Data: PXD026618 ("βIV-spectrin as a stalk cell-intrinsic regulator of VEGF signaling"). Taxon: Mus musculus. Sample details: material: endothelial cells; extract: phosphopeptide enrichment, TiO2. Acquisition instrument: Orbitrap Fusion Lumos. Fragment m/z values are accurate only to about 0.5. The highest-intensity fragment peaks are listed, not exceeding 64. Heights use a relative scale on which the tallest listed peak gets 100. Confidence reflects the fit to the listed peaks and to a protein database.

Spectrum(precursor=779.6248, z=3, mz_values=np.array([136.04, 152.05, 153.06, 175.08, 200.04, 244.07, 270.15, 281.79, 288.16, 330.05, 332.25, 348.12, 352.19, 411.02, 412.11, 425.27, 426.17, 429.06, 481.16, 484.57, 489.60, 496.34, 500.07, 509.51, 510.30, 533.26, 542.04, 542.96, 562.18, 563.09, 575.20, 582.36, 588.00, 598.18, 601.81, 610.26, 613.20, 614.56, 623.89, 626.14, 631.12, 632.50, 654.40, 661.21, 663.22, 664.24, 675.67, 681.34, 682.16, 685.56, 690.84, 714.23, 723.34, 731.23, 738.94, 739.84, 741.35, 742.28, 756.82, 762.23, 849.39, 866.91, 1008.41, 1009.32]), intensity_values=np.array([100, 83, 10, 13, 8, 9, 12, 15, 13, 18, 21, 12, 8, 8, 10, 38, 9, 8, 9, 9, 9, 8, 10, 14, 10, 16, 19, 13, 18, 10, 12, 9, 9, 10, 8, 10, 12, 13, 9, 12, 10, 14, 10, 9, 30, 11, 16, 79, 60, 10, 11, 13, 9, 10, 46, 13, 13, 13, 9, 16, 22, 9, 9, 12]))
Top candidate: REEQT[Phospho]DT[Phospho]S[Phospho]DGESVTHHIR
Confidence: 50%
Could also be: REEQT[Phospho]DT[Phospho]SDGES[Phospho]VTHHIR (25%); REEQT[Phospho]DTS[Phospho]DGES[Phospho]VTHHIR (15%); REEQTDT[Phospho]S[Phospho]DGES[Phospho]VTHHIR (10%)
Protein match: Guanine nucleotide-binding protein-like 1 (Gnl1, P36916) | Location: 44-61 | Protein's organism: Mus musculus
Marked peaks for the leading candidate: {"175.08": "y1 +R", "288.16": "y2 +I", "425.27": "y3 +H", "562.18": "y4 +H", "281.79": "y4²⁺", "663.22": "y5 +T", "332.25": "y5²⁺", "762.23": "y6 +V", "849.39": "y7 +S", "626.14": "b5-H3PO4", "631.12": "b10-H3PO4²⁺", "738.94": "b12-H3PO4²⁺", "426.17": "y3 13C", "664.24": "y5 13C"}